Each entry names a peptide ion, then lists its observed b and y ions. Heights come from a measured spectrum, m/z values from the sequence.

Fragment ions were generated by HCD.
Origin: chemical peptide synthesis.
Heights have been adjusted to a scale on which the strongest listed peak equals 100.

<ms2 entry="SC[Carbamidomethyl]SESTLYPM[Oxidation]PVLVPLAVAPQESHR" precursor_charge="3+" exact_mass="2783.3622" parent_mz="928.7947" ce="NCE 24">
<peaks>
  <p mz="175.119" intensity="2" annotation="y1"/>
  <p mz="248.070" intensity="9" annotation="b2"/>
  <p mz="335.102" intensity="3" annotation="b3"/>
  <p mz="377.186" intensity="4" annotation="y6 2+"/>
  <p mz="399.210" intensity="1" annotation="y3"/>
  <p mz="412.704" intensity="3" annotation="y7 2+"/>
  <p mz="462.238" intensity="1" annotation="y8 2+"/>
  <p mz="464.145" intensity="6" annotation="b4"/>
  <p mz="497.757" intensity="1" annotation="y9 2+"/>
  <p mz="551.177" intensity="2" annotation="b5"/>
  <p mz="554.299" intensity="8" annotation="y10 2+"/>
  <p mz="602.825" intensity="33" annotation="y11 2+"/>
  <p mz="652.224" intensity="3" annotation="b6"/>
  <p mz="652.359" intensity="5" annotation="y12 2+"/>
  <p mz="708.902" intensity="2" annotation="y13 2+"/>
  <p mz="753.364" intensity="19" annotation="y6"/>
  <p mz="765.308" intensity="11" annotation="b7"/>
  <p mz="806.962" intensity="11" annotation="y15 2+"/>
  <p mz="824.401" intensity="12" annotation="y7"/>
  <p mz="880.480" intensity="2" annotation="y16 2+"/>
  <p mz="923.469" intensity="9" annotation="y8"/>
  <p mz="928.372" intensity="11" annotation="b8"/>
  <p mz="929.006" intensity="100" annotation="y17 2+"/>
  <p mz="994.506" intensity="6" annotation="y9"/>
  <p mz="1010.538" intensity="45" annotation="y18 2+"/>
  <p mz="1067.080" intensity="6" annotation="y19 2+"/>
  <p mz="1107.591" intensity="2" annotation="y10"/>
  <p mz="1117.604" intensity="5" annotation="y20 2+"/>
  <p mz="1161.120" intensity="5" annotation="y21 2+"/>
  <p mz="1172.460" intensity="3" annotation="b10"/>
  <p mz="1204.643" intensity="46" annotation="y11"/>
  <p mz="1269.157" intensity="4" annotation="y23 2+"/>
  <p mz="1303.712" intensity="6" annotation="y12"/>
  <p mz="1368.581" intensity="1" annotation="b12"/>
  <p mz="1416.796" intensity="3" annotation="y13"/>
  <p mz="1481.665" intensity="1" annotation="b13"/>
  <p mz="1580.734" intensity="4" annotation="b14"/>
  <p mz="1612.917" intensity="3" annotation="y15"/>
</peaks>
</ms2>

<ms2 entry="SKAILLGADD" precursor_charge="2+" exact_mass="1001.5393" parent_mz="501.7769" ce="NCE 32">
<peaks>
  <p mz="134.045" intensity="41" annotation="y1"/>
  <p mz="216.134" intensity="20" annotation="b2"/>
  <p mz="249.072" intensity="100" annotation="y2"/>
  <p mz="287.171" intensity="13" annotation="b3"/>
  <p mz="320.109" intensity="8" annotation="y3"/>
  <p mz="342.226" intensity="4" annotation="b7 2+"/>
  <p mz="377.130" intensity="14" annotation="y4"/>
  <p mz="400.255" intensity="25" annotation="b4"/>
  <p mz="490.214" intensity="16" annotation="y5"/>
  <p mz="513.340" intensity="31" annotation="b5"/>
  <p mz="603.298" intensity="8" annotation="y6"/>
  <p mz="626.424" intensity="19" annotation="b6"/>
  <p mz="683.445" intensity="16" annotation="b7"/>
  <p mz="754.482" intensity="10" annotation="b8"/>
  <p mz="869.509" intensity="5" annotation="b9"/>
</peaks>
</ms2>

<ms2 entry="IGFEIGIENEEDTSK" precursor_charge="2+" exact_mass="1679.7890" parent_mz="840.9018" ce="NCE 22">
<peaks>
  <p mz="147.113" intensity="2" annotation="y1"/>
  <p mz="234.145" intensity="4" annotation="y2"/>
  <p mz="318.181" intensity="7" annotation="b3"/>
  <p mz="335.193" intensity="6" annotation="y3"/>
  <p mz="447.224" intensity="47" annotation="b4"/>
  <p mz="450.219" intensity="5" annotation="y4"/>
  <p mz="560.308" intensity="39" annotation="b5"/>
  <p mz="579.262" intensity="4" annotation="y5"/>
  <p mz="617.329" intensity="17" annotation="b6"/>
  <p mz="617.794" intensity="3" annotation="y11 2+"/>
  <p mz="682.315" intensity="5" annotation="y12 2+"/>
  <p mz="708.305" intensity="5" annotation="y6"/>
  <p mz="730.413" intensity="20" annotation="b7"/>
  <p mz="755.849" intensity="14" annotation="y13 2+"/>
  <p mz="784.360" intensity="5" annotation="y14 2+"/>
  <p mz="822.348" intensity="17" annotation="y7"/>
  <p mz="859.456" intensity="7" annotation="b8"/>
  <p mz="951.390" intensity="47" annotation="y8"/>
  <p mz="1064.474" intensity="16" annotation="y9"/>
  <p mz="1102.542" intensity="3" annotation="b10"/>
  <p mz="1121.496" intensity="100" annotation="y10"/>
  <p mz="1231.584" intensity="2" annotation="b11"/>
  <p mz="1234.580" intensity="30" annotation="y11"/>
  <p mz="1346.611" intensity="2" annotation="b12"/>
  <p mz="1363.622" intensity="6" annotation="y12"/>
</peaks>
</ms2>

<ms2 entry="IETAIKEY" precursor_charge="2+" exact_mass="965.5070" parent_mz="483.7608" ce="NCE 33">
<peaks>
  <p mz="182.081" intensity="29" annotation="y1"/>
  <p mz="243.134" intensity="84" annotation="b2"/>
  <p mz="311.124" intensity="5" annotation="y2"/>
  <p mz="312.174" intensity="2" annotation="y5 2+"/>
  <p mz="344.182" intensity="9" annotation="b3"/>
  <p mz="393.224" intensity="1" annotation="b7 2+"/>
  <p mz="415.219" intensity="15" annotation="b4"/>
  <p mz="439.219" intensity="100" annotation="y3"/>
  <p mz="552.303" intensity="31" annotation="y4"/>
  <p mz="623.340" intensity="16" annotation="y5"/>
  <p mz="724.388" intensity="50" annotation="y6"/>
  <p mz="785.440" intensity="4" annotation="b7"/>
  <p mz="853.430" intensity="20" annotation="y7"/>
</peaks>
</ms2>

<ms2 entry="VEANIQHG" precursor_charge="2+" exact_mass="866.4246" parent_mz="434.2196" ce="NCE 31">
<peaks>
  <p mz="213.098" intensity="100" annotation="y2"/>
  <p mz="229.118" intensity="63" annotation="b2"/>
  <p mz="341.157" intensity="29" annotation="y3"/>
  <p mz="454.241" intensity="11" annotation="y4"/>
  <p mz="568.284" intensity="13" annotation="y5"/>
  <p mz="639.321" intensity="68" annotation="y6"/>
  <p mz="768.363" intensity="39" annotation="y7"/>
</peaks>
</ms2>

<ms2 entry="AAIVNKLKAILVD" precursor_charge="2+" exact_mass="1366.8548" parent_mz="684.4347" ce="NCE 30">
<peaks>
  <p mz="143.081" intensity="21" annotation="b2"/>
  <p mz="233.113" intensity="33" annotation="y2"/>
  <p mz="256.166" intensity="100" annotation="b3"/>
  <p mz="346.197" intensity="11" annotation="y3"/>
  <p mz="355.234" intensity="20" annotation="b4"/>
  <p mz="455.298" intensity="18" annotation="b9 2+"/>
  <p mz="511.840" intensity="14" annotation="b10 2+"/>
  <p mz="556.856" intensity="12" annotation="y10 2+"/>
  <p mz="568.382" intensity="19" annotation="b11 2+"/>
  <p mz="613.398" intensity="9" annotation="y11 2+"/>
  <p mz="617.916" intensity="20" annotation="b12 2+"/>
  <p mz="710.456" intensity="19" annotation="b7"/>
  <p mz="771.497" intensity="11" annotation="y7"/>
  <p mz="899.592" intensity="10" annotation="y8"/>
  <p mz="909.588" intensity="22" annotation="b9"/>
  <p mz="1013.635" intensity="27" annotation="y9"/>
  <p mz="1022.672" intensity="25" annotation="b10"/>
  <p mz="1112.704" intensity="13" annotation="y10"/>
  <p mz="1135.756" intensity="20" annotation="b11"/>
</peaks>
</ms2>

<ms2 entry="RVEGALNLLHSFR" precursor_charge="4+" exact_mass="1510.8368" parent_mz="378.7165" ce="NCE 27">
<peaks>
  <p mz="175.119" intensity="22" annotation="y1"/>
  <p mz="256.177" intensity="35" annotation="b2"/>
  <p mz="273.643" intensity="36" annotation="y4 2+"/>
  <p mz="322.187" intensity="9" annotation="y2"/>
  <p mz="330.185" intensity="23" annotation="y5 2+"/>
  <p mz="385.219" intensity="27" annotation="b3"/>
  <p mz="386.727" intensity="25" annotation="y6 2+"/>
  <p mz="409.219" intensity="39" annotation="y3"/>
  <p mz="442.241" intensity="98" annotation="b4"/>
  <p mz="443.748" intensity="65" annotation="y7 2+"/>
  <p mz="500.290" intensity="32" annotation="y8 2+"/>
  <p mz="513.278" intensity="100" annotation="b5"/>
  <p mz="535.809" intensity="3" annotation="y9 2+"/>
  <p mz="546.278" intensity="82" annotation="y4"/>
  <p mz="564.320" intensity="8" annotation="y10 2+"/>
  <p mz="626.362" intensity="3" annotation="b6"/>
  <p mz="659.362" intensity="58" annotation="y5"/>
  <p mz="740.405" intensity="3" annotation="b7"/>
  <p mz="772.446" intensity="11" annotation="y6"/>
  <p mz="886.489" intensity="12" annotation="y7"/>
</peaks>
</ms2>

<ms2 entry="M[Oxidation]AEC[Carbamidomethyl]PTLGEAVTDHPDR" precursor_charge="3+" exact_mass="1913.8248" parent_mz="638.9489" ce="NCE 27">
<peaks>
  <p mz="175.119" intensity="7" annotation="y1"/>
  <p mz="219.080" intensity="38" annotation="b2"/>
  <p mz="262.632" intensity="3" annotation="y4 2+"/>
  <p mz="348.122" intensity="28" annotation="b3"/>
  <p mz="370.670" intensity="5" annotation="y6 2+"/>
  <p mz="387.199" intensity="12" annotation="y3"/>
  <p mz="420.204" intensity="4" annotation="y7 2+"/>
  <p mz="455.723" intensity="6" annotation="y8 2+"/>
  <p mz="508.153" intensity="13" annotation="b4"/>
  <p mz="520.244" intensity="1" annotation="y9 2+"/>
  <p mz="524.258" intensity="16" annotation="y4"/>
  <p mz="548.755" intensity="16" annotation="y10 2+"/>
  <p mz="605.297" intensity="11" annotation="y11 2+"/>
  <p mz="639.284" intensity="56" annotation="y5"/>
  <p mz="655.820" intensity="7" annotation="y12 2+"/>
  <p mz="704.347" intensity="100" annotation="y13 2+"/>
  <p mz="706.253" intensity="2" annotation="b6"/>
  <p mz="740.332" intensity="21" annotation="y6"/>
  <p mz="784.362" intensity="46" annotation="y14 2+"/>
  <p mz="819.338" intensity="3" annotation="b7"/>
  <p mz="839.401" intensity="8" annotation="y7"/>
  <p mz="848.883" intensity="25" annotation="y15 2+"/>
  <p mz="876.359" intensity="1" annotation="b8"/>
  <p mz="884.402" intensity="9" annotation="y16 2+"/>
  <p mz="910.438" intensity="9" annotation="y8"/>
  <p mz="1005.402" intensity="2" annotation="b9"/>
  <p mz="1039.480" intensity="2" annotation="y9"/>
  <p mz="1076.439" intensity="2" annotation="b10"/>
  <p mz="1096.502" intensity="13" annotation="y10"/>
  <p mz="1209.586" intensity="4" annotation="y11"/>
  <p mz="1310.634" intensity="1" annotation="y12"/>
  <p mz="1407.686" intensity="3" annotation="y13"/>
</peaks>
</ms2>

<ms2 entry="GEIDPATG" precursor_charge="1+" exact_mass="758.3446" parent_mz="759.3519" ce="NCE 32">
<peaks>
  <p mz="177.087" intensity="18" annotation="y2"/>
  <p mz="187.071" intensity="29" annotation="b2"/>
  <p mz="248.124" intensity="7" annotation="y3"/>
  <p mz="300.155" intensity="9" annotation="b3"/>
  <p mz="345.177" intensity="100" annotation="y4"/>
  <p mz="415.182" intensity="11" annotation="b4"/>
  <p mz="460.204" intensity="12" annotation="y5"/>
  <p mz="512.235" intensity="7" annotation="b5"/>
  <p mz="583.272" intensity="14" annotation="b6"/>
  <p mz="684.320" intensity="12" annotation="b7"/>
</peaks>
</ms2>

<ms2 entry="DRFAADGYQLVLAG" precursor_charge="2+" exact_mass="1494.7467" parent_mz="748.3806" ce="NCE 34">
<peaks>
  <p mz="147.076" intensity="8" annotation="y2"/>
  <p mz="260.160" intensity="7" annotation="y3"/>
  <p mz="272.135" intensity="2" annotation="b2"/>
  <p mz="367.167" intensity="6" annotation="b7 2+"/>
  <p mz="448.698" intensity="24" annotation="b8 2+"/>
  <p mz="490.241" intensity="5" annotation="b4"/>
  <p mz="512.728" intensity="32" annotation="b9 2+"/>
  <p mz="561.278" intensity="8" annotation="b5"/>
  <p mz="569.270" intensity="25" annotation="b10 2+"/>
  <p mz="618.804" intensity="1" annotation="b11 2+"/>
  <p mz="676.305" intensity="28" annotation="b6"/>
  <p mz="733.326" intensity="50" annotation="b7"/>
  <p mz="896.390" intensity="35" annotation="b8"/>
  <p mz="1024.448" intensity="100" annotation="b9"/>
  <p mz="1137.532" intensity="65" annotation="b10"/>
  <p mz="1236.601" intensity="37" annotation="b11"/>
  <p mz="1349.685" intensity="2" annotation="b12"/>
</peaks>
</ms2>

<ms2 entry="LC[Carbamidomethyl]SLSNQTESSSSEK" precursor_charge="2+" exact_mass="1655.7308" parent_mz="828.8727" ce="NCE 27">
<peaks>
  <p mz="147.113" intensity="5" annotation="y1"/>
  <p mz="274.122" intensity="67" annotation="b2"/>
  <p mz="276.155" intensity="5" annotation="y2"/>
  <p mz="361.154" intensity="45" annotation="b3"/>
  <p mz="363.187" intensity="9" annotation="y3"/>
  <p mz="450.219" intensity="13" annotation="y4"/>
  <p mz="474.238" intensity="9" annotation="b4"/>
  <p mz="537.251" intensity="13" annotation="y5"/>
  <p mz="561.270" intensity="6" annotation="b5"/>
  <p mz="592.257" intensity="2" annotation="y11 2+"/>
  <p mz="624.284" intensity="33" annotation="y6"/>
  <p mz="648.799" intensity="3" annotation="y12 2+"/>
  <p mz="675.313" intensity="6" annotation="b6"/>
  <p mz="692.315" intensity="9" annotation="y13 2+"/>
  <p mz="753.326" intensity="25" annotation="y7"/>
  <p mz="772.331" intensity="27" annotation="y14 2+"/>
  <p mz="803.372" intensity="8" annotation="b7"/>
  <p mz="854.374" intensity="52" annotation="y8"/>
  <p mz="904.419" intensity="3" annotation="b8"/>
  <p mz="982.432" intensity="24" annotation="y9"/>
  <p mz="1033.462" intensity="3" annotation="b9"/>
  <p mz="1096.475" intensity="44" annotation="y10"/>
  <p mz="1120.494" intensity="1" annotation="b10"/>
  <p mz="1183.507" intensity="100" annotation="y11"/>
  <p mz="1207.526" intensity="1" annotation="b11"/>
  <p mz="1296.591" intensity="27" annotation="y12"/>
  <p mz="1383.623" intensity="97" annotation="y13"/>
  <p mz="1510.633" intensity="1" annotation="b14"/>
  <p mz="1543.654" intensity="3" annotation="y14"/>
</peaks>
</ms2>